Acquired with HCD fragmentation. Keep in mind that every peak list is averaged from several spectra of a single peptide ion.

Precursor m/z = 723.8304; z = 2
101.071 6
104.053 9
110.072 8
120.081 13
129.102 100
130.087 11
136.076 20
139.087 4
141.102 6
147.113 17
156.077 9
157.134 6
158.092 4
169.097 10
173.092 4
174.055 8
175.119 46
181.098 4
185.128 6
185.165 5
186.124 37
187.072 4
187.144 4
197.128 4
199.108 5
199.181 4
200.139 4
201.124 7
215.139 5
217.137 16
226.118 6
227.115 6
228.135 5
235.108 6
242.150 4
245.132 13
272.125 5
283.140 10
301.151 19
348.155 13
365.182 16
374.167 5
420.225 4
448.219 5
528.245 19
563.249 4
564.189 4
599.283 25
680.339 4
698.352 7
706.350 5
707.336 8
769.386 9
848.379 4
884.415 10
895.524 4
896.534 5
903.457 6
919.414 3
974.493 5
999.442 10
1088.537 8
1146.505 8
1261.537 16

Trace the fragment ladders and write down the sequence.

At charge 2+, a precursor m/z of 723.8304 gives a neutral mass of 1445.646 Da.

The y ions, taken from the C-terminus, build up from water plus a proton (19.018):
y1 147.113: +128.095 = K
y 365.182: +218.069 = a gap that fits A + M(+15.99), or M + S (order open)
y 528.245: +163.063 = Y
y 599.283: +71.038 = A
y 698.352: +99.069 = V
y 769.386: +71.034 = A
y 884.415: +115.029 = D
y 999.442: +115.027 = D
y 1146.505: +147.063 = F
y 1261.537: +115.032 = D
How far from the last y ion to MH+? 185.12 = a gap that fits G + K (order open)

Reading the b ions from the N-terminus, with a proton (1.007) as the start:
b2 186.124: +185.117 = a gap that fits G + K (order open)
b3 301.151: +115.027 = D
b4 448.219: +147.068 = F
b5 563.249: +115.030 = D
b 848.379: +285.130 = a gap that fits E + R, or V + W (order open)
b 919.414: +71.035 = A
Gap between the last b ion and the whole peptide (MH+, less water): 509.23 = a gap, left open

Together the steps give <185.117>DFDDAVAY<218.069>K, with each open stretch written as its mass.

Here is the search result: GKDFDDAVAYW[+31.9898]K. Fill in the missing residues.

185.117 = GK (calculated 185.116)
218.069 = W[+31.9898] (calculated 218.069)
Total: 1445.646 Da calculated, 1445.646 Da from the precursor.

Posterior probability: 99%
Marked peaks: 120.081 -> imm. F, 129.102 -> y_1-H2O, 130.087 -> y_1-NH3, 136.076 -> imm. Y, 147.113 -> y_1, 169.097 -> b_2-NH3, 186.124 -> b_2, 187.072 -> int(DA), 235.108 -> int(AY), 242.150 -> int(AVA), 283.140 -> b_3-H2O, 301.151 -> b_3, 348.155 -> y_2-NH3, 365.182 -> y_2, 420.225 -> a_4, 448.219 -> b_4, 528.245 -> y_3, 563.249 -> b_5, 599.283 -> y_4, 698.352 -> y_5, 769.386 -> y_6, 848.379 -> b_8, 884.415 -> y_7, 919.414 -> b_9, 999.442 -> y_8, 1146.505 -> y_9, 1261.537 -> y_10